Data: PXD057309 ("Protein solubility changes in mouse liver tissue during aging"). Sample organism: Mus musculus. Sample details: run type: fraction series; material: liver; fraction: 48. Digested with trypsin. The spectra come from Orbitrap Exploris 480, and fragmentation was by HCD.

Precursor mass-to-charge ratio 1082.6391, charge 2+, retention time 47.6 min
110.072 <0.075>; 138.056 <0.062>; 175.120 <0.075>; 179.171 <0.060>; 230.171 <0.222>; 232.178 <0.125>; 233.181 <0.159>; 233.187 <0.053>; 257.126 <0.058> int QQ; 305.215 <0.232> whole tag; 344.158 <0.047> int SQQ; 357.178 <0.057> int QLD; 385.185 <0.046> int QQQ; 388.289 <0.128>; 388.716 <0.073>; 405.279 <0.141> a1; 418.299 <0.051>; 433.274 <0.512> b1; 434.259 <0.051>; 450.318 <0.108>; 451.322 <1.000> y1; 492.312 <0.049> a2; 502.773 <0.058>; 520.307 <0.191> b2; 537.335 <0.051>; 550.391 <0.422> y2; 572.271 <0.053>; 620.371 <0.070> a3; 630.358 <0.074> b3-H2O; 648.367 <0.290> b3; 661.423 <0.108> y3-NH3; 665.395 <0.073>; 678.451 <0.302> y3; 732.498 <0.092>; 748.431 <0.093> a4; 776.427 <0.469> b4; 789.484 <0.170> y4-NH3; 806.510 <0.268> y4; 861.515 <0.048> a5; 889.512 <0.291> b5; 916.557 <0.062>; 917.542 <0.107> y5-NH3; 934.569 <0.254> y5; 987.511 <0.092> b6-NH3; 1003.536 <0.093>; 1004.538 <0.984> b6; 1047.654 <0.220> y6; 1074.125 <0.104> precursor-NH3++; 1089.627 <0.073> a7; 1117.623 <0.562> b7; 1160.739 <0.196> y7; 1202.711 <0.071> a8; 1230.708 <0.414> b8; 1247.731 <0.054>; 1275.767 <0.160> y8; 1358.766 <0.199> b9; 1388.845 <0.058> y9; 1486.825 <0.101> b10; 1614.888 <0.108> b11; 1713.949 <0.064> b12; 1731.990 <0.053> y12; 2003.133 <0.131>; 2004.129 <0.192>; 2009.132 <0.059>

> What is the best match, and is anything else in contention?
(tmtpro)-QSQQLDLLQQQVK(tmtpro)
Chance of being right: 0.99

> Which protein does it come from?
Ankycorbin (Rai14, Q9EP71), residues 913 to 925.

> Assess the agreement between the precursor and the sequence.
The mass error is +5.9 ppm, as the calculated m/z is 1082.6327.

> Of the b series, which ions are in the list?
b1, b2, b3, b4, b5, b6, b7, b8, b9, b10, b11 and b12.

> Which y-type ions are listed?
y1, y2, y3, y4, y5, y6, y7, y8, y9 and y12.